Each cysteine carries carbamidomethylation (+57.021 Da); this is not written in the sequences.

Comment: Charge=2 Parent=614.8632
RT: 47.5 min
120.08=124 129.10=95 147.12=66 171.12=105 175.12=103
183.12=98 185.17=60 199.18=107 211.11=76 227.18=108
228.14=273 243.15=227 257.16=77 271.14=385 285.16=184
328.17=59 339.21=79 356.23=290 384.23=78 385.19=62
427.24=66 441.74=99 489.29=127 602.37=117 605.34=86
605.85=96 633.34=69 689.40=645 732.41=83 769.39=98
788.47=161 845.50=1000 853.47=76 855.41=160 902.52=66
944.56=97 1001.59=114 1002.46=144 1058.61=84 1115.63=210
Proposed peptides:
  IGGGVGVSLSNLR	99%
Modifications: none; Theoretical neutral mass: 1227.6935 Da; Precursor error: +14.9 ppm; Explained intensity: 65%; Order not shown by the fragments: S10-L12
What each peak is: 845.50 y8, 689.40 y6, 271.14 int(GGGV), 356.23 a5, 228.14 b3, 1115.63 y12, 285.16 b4, 788.47 y7, 489.29 y4, 602.37 y5, 1001.59 y10, 171.12 b2, 175.12 y1, 944.56 y9, 1058.61 y11, 384.23 b5, 257.16 a4

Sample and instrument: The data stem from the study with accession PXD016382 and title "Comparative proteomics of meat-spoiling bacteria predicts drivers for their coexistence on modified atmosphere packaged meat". Conditions of this sample: material: bacterial cells; medium: meat simulation medium; time: exponential growth phase. Digest: trypsin. The peptide ions were fragmented by HCD; the mass spectrometer was Q Exactive HF-X.